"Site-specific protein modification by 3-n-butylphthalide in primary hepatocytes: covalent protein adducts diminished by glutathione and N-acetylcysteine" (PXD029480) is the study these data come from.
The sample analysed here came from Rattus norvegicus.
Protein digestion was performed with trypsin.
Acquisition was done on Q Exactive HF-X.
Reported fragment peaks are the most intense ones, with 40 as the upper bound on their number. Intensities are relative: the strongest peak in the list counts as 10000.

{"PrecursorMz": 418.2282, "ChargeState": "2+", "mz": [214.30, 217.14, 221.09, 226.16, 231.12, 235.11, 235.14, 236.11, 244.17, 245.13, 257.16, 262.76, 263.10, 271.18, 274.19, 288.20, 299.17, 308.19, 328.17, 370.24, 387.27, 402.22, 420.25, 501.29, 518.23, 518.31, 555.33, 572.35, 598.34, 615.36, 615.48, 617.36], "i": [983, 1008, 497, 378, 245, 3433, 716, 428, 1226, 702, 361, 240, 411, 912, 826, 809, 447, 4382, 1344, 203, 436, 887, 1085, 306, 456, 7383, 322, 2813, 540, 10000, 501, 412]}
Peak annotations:
ion	m/z
y2 +IR	288.20
y4 +VM	518.31
y5 +P	615.36
y5^2	308.19
b2 +GY	221.09
y2-NH3	271.18
y3-NH3	402.22
y4-NH3	501.29
y5-NH3	598.34
int MI	245.13
ID: GYPVMIR 75%